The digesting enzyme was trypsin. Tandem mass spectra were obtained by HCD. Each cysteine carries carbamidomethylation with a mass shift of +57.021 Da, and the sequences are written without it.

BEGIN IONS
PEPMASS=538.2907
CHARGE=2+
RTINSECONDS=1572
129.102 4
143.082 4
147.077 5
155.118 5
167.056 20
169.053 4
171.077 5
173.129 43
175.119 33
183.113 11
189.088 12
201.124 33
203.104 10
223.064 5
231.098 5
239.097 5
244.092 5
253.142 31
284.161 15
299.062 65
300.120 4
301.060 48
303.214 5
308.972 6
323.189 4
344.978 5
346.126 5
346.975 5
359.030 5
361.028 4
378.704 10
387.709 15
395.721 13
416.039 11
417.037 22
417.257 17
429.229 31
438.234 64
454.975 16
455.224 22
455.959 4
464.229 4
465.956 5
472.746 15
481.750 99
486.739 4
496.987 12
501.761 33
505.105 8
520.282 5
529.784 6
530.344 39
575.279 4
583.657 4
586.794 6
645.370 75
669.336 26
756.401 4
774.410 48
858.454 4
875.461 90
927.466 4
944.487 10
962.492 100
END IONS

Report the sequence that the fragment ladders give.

The precursor, m/z 538.2907 with charge state 2+, has neutral mass 1074.567 Da.

y ladder as read from the C-terminus, with water plus a proton (19.018) as the base:
y1 175.119: +156.101 = R
y2 303.214: +128.095 = K
y3 417.257: +114.043 = N
y4 530.344: +113.087 = L/I
y5 645.370: +115.026 = D
y6 774.410: +129.040 = E
y7 875.461: +101.051 = T
y8 962.492: +87.031 = S
MH+ exceeds the last y ion by 113.08, corresponding to L/I

The match is ISTEDINKR (calculated mass 1074.567 Da). These steps cannot tell L from I.

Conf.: very high
Fragment annotation: 171.077 is internal-ST-H2O, 173.129 is a(2), 175.119 is y(1), 183.113 is b(2)-H2O, 189.088 is internal-ST, 201.124 is b(2), 203.104 is internal-TE-CO, 231.098 is internal-TE, 284.161 is b(3)-H2O, 303.214 is y(2), 323.189 is y(5)++, 346.126 is internal-TED, 378.704 is y(6)-H2O++, 387.709 is y(6)++, 417.257 is y(3), 429.229 is y(7)-H2O++, 438.234 is y(7)++, 472.746 is y(8)-H2O++, 481.750 is y(8)++, 529.784 is p-NH3++, 530.344 is y(4), 645.370 is y(5), 756.401 is y(6)-H2O, 774.410 is y(6), 875.461 is y(7), 944.487 is y(8)-H2O, 962.492 is y(8)